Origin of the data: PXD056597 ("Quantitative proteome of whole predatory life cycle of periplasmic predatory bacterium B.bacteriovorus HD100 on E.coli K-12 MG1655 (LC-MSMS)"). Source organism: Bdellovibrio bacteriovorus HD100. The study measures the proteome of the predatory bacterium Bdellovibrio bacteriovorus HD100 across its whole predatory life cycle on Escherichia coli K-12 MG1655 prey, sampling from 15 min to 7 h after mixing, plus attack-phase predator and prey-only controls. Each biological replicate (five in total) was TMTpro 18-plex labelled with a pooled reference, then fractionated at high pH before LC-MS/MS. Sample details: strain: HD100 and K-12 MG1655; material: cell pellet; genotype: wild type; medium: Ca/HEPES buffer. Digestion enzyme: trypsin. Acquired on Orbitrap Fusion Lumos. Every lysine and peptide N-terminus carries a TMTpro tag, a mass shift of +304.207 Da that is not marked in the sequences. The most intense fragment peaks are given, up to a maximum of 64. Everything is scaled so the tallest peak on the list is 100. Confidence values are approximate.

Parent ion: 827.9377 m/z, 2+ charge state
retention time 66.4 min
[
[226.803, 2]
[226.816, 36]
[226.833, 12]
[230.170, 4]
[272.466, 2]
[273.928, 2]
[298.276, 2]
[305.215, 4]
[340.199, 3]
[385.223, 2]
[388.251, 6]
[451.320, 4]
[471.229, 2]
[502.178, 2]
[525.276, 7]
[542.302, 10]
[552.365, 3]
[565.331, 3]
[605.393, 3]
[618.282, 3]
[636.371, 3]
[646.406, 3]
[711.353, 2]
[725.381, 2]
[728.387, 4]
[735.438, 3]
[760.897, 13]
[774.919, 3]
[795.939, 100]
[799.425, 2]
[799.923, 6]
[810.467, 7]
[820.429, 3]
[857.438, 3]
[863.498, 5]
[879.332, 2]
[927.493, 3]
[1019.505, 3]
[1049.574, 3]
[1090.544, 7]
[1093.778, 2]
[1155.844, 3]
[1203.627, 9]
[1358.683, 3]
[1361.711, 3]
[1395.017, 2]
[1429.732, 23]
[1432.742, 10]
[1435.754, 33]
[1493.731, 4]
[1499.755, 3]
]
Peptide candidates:
  M(ox)LAYQWPGNVR - very likely
Modified residues: oxidation on M1 | Formula: C69[13C]7H116N18[15N]2O19S | Calculated monoisotopic mass: 1653.8622 Da | Bonds covered: 6 of 10 | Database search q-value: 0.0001 | From protein: Nitrogen assimilation regulatory protein NtrX (ntrX, Q6MIW1) | Species: Bdellovibrio bacteriovorus | Measured neutral mass: 1653.861 Da
Peak labels: 305.22 (tag ion) | 525.28 (y5-NH3) | 542.30 (y5) | 565.33 (b2) | 636.37 (b3) | 711.35 (y6-NH3) | 728.39 (y6) | 735.44 (b4-CH4SO) | 795.94 (precursor-CH4SO^2+) | 799.43 (b4) | 863.50 (b5-CH4SO) | 927.49 (b5) | 1019.51 (y8) | 1049.57 (b6-CH4SO) | 1090.54 (y9) | 1203.63 (y10)